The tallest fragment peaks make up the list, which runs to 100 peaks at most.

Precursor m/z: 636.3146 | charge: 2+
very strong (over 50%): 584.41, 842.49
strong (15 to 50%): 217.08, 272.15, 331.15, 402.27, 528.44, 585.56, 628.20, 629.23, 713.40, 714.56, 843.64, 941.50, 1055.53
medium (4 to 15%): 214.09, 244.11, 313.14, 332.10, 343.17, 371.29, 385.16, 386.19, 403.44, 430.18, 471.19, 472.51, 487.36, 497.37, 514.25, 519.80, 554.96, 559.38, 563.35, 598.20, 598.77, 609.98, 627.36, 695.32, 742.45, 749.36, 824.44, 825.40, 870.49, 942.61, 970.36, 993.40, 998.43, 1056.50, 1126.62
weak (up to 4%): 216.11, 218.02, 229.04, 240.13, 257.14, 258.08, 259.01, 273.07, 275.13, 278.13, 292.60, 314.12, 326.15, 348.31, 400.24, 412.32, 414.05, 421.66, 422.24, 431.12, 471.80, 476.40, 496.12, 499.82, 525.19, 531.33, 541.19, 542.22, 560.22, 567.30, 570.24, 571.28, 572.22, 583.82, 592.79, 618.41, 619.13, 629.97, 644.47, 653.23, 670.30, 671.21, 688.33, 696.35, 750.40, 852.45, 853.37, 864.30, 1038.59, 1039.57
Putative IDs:
* SENVEEPSKPR - 99%
Modified residues: none; Elemental formula: C52H86N16O21; Monoisotopic mass: 1270.6153 Da; Precursor error: -0.5 ppm; Bond coverage: 8 of 10; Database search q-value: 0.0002; Stretches of unproven order: S1-E2, P10-R11
Interpreted peaks: 217.08 is b2, 272.15 is y2, 313.14 is b3-H2O, 331.15 is b3, 400.24 is y3, 402.27 is a4, 430.18 is b4, 431.12 is b4+i, 487.36 is y4, 528.44 is y9(2+), 541.19 is b5-H2O, 542.22 is b5-NH3, 567.30 is y5-NH3, 584.41 is y5, 585.56 is y5+i, 627.36 is parent-H2O(2+), 628.20 is parent-NH3(2+), 670.30 is b6-H2O, 688.33 is b6, 713.40 is y6, 714.56 is y6+i, 824.44 is y7-H2O, 842.49 is y7, 843.64 is y7+i, 941.50 is y8, 942.61 is y8+i, 1055.53 is y9, 1056.50 is y9+i

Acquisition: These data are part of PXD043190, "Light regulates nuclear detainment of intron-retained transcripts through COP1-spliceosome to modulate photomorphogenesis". This sample is of Arabidopsis thaliana origin. Recorded for this sample: genotype: DCS6 overexpression (YFP tag); treatment: immunoprecipitation bait DCS6 (YFP tag). Peptides were generated by digestion with trypsin. The instrument was Orbitrap Fusion, and the fragmentation method was HCD. Low-resolution MS/MS; allow 0.5 m/z on fragment masses.